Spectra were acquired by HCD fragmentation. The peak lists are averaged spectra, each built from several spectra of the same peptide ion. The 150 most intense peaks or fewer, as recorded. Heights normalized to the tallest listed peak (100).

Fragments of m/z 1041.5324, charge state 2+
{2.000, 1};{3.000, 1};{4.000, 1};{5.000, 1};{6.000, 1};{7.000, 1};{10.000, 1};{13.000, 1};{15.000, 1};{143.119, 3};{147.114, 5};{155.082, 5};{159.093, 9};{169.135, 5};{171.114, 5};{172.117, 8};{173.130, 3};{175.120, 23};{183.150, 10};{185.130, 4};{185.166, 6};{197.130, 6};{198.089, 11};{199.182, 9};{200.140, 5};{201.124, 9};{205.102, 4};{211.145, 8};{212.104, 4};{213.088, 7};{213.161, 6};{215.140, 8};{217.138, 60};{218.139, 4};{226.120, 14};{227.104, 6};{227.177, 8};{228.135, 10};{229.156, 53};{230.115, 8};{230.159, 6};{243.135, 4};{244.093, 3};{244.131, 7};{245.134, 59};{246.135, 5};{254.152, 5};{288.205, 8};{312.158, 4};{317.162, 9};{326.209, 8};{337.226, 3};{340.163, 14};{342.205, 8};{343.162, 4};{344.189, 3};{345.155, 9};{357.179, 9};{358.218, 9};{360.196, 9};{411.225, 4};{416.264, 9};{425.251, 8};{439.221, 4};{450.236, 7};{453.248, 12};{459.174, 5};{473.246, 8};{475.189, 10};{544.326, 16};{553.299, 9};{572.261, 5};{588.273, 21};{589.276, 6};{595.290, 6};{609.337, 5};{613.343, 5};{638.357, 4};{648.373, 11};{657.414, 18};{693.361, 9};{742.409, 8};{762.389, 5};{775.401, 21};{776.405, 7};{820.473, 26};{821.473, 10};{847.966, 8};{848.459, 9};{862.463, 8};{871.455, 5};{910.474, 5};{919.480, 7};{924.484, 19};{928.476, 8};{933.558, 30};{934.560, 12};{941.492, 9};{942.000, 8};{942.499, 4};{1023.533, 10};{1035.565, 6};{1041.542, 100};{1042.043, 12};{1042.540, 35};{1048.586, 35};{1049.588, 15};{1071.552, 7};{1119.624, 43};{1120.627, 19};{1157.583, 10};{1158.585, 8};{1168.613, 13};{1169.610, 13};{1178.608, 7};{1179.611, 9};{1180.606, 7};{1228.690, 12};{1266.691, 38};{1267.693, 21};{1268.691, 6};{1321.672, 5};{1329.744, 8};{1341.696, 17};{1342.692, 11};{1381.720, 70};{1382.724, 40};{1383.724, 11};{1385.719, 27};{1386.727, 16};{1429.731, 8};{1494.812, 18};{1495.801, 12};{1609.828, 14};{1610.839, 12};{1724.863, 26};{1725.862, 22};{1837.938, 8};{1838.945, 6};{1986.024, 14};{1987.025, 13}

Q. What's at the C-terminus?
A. Arginine [R].

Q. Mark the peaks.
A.
ion	m/z
y1	175.120
int(LI-CO)	199.182
a2	217.138
a2 13C	218.139
int(LI)	227.177
b2	245.134
b2 13C	246.135
y2	288.205
int(LID)	342.205
b3	358.218
y3	416.264
int(DDID)	459.174
b4	473.246
y4	544.326
b5	588.273
b5 13C	589.276
y5	657.414
y6	820.473
y6 13C	821.473
y15-H2O^2+	910.474
y15^2+	919.480
y7	933.558
y7 13C	934.560
precursor^2+	1041.542
precursor^2+ 13C	1042.043
y8	1048.586
y8 13C	1049.588
y9	1119.624
y9 13C	1120.627
y10	1266.691
y10 13C	1267.693
y10 13C2	1268.691
y11	1381.720
y11 13C	1382.724
y11 13C2	1383.724
y12	1494.812
y12 13C	1495.801
y13	1609.828
y13 13C	1610.839
y14	1724.863
y14 13C	1725.862
y15	1837.938
y15 13C	1838.945

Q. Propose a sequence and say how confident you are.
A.
#1 MLIDDIDFADLYLQQLR - 0.99

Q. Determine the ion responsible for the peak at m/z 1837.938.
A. You are looking at y15 at m/z 1837.938, which corresponds to the last 15 residues (IDDIDFADLYLQQLR), charge 1+.

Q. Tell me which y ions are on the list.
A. y1, y2, y3, y4, y5, y6, y7, y8, y9, y10, y11, y12, y13, y14 and y15.

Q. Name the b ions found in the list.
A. b2, b3, b4 and b5.